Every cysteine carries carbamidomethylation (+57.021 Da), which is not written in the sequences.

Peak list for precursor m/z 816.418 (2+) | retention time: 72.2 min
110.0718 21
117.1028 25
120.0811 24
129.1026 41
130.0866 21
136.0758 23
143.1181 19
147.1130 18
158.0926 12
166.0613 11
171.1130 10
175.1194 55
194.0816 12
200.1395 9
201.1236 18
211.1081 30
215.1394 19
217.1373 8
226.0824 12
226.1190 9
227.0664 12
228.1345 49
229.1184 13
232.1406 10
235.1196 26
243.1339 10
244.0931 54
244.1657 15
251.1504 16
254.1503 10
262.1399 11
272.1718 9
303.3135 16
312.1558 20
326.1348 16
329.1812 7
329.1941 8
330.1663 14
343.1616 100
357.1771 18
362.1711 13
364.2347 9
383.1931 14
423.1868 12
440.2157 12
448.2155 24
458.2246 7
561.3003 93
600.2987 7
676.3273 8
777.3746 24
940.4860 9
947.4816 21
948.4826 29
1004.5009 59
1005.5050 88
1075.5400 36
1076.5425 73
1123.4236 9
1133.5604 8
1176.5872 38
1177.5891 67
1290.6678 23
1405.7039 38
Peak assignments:
175.1194  y(1) +R
448.2155  y(4) +GSE
561.3003  y(5) +I
676.3273  y(6) +D
777.3746  y(7) +T
947.4816  y(9) +GI
1004.5009  y(10) +G
1075.5400  y(11) +A
1176.5872  y(12) +T
228.1345  b(2) +VQ
343.1616  b(3) +D
158.0926  y(1)-NH3
211.1081  b(2)-NH3
326.1348  b(3)-NH3
200.1395  a(2)
312.1558  int. DLT-H2O
329.1812  int. GGIT
330.1663  int. DLT
357.1771  int. QDL
458.2246  int. QDLT
Proposed sequence: VQDLTAGGITDIGSER (high)
PTMs: none
Molecular formula: C67H114N20O27
Matched intensity: 41%
Bond coverage: 11 of 15
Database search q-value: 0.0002
From protein: Alpha-taxilin (Txlna, Q6PAM1)
Stretches of unproven order: V1-Q2, G8-I9, G13-E15

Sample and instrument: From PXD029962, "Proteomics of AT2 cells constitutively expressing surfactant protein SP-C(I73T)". The analysed material came from Mus musculus. Experimental condition: strain: C57BL/6J; material: isolated lung alveolar type 2 cells; genotype: Sftpc I73T knock-in with Emc3 deletion in AT2 cells (I73T/CreERT;Emc3 flox/flox). Enzyme used for proteolysis: trypsin. Acquired on Q Exactive HF with HCD.